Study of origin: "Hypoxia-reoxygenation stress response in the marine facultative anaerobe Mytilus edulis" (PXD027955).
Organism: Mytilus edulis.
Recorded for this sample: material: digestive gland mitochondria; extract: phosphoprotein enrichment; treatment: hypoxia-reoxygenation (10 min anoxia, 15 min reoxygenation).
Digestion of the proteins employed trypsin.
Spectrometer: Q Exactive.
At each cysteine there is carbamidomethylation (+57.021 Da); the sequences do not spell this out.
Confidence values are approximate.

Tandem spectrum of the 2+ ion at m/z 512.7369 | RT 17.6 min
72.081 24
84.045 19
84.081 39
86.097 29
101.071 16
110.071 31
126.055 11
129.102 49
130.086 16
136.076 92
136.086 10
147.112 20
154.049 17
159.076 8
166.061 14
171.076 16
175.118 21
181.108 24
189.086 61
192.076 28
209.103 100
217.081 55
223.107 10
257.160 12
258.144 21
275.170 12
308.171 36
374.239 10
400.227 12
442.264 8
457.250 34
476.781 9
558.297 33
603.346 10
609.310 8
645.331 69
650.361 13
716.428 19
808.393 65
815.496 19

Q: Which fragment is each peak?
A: 175.118 = y1 | 400.227 = y3 | 457.250 = y4 | 558.297 = y5 | 645.331 = y6 | 808.393 = y7 | 217.081 = b2 | 189.086 = a2 | 159.076 = int TG | 84.045 = immonium E-H2O | 101.071 = immonium Q | 136.076 = immonium Y

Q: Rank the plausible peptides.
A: SEYSTGPQR (0.99)

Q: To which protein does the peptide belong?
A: Zinc transporter ZIP11 (MEDL_30421, A0A8S3S4H8), residues 144 to 152; it is shared, with other genes numbering 2.

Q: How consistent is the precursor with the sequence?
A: The calculated m/z is 512.7383, so the error is -2.8 ppm.